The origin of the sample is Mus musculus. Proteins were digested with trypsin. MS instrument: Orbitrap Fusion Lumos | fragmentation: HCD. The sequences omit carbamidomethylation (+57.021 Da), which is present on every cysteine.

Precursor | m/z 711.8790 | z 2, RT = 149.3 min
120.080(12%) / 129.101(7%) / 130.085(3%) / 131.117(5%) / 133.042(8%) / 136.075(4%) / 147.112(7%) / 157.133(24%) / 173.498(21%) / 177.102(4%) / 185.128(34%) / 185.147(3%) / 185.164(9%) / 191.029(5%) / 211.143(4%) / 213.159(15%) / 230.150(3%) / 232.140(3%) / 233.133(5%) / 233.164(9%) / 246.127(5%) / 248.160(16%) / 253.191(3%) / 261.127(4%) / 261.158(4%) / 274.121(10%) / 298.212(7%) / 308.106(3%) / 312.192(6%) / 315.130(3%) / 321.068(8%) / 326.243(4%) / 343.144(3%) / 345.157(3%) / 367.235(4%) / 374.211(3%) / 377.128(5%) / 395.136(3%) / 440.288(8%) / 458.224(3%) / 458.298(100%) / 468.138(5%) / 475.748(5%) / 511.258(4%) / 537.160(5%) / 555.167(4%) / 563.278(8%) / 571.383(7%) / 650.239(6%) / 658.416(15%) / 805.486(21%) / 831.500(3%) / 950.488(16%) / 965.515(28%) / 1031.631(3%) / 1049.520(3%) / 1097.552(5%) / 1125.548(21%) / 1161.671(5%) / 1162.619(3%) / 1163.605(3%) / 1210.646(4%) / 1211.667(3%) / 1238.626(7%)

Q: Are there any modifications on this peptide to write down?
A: None.

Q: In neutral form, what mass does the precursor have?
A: 1421.743 Da, which is the difference m/z − 1.00728 multiplied by 2.

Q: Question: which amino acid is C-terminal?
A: Lysine, i.e. K.

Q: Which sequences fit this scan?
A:
* ALLCCFSIPLTK (99%)

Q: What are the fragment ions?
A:
y1+: 147.112
y2+: 248.160
y4+: 458.298
y5+: 571.383
y6+: 658.416
y7+: 805.486
y8+: 965.515
y9+: 1125.548
y9++: 563.278
y10+: 1238.626
b2+: 185.128
b3+: 298.212
y1-H2O+: 129.101
y1-NH3+: 130.085
y2-H2O+: 230.150
y4-H2O+: 440.288
a2+: 157.133
internal-IP: 211.143
internal-LC-CO: 246.127
internal-LC: 274.121
internal-CF: 308.106
internal-PLT: 312.192
internal-CC: 321.068
internal-CFS-H2O: 377.128
internal-CFS: 395.136
internal-CCF: 468.138
internal-CCFS: 555.167
Imm-F: 120.080
Imm-C(cam): 133.042

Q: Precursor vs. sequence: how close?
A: The deviation from the calculated m/z of 711.8778 is +1.7 ppm.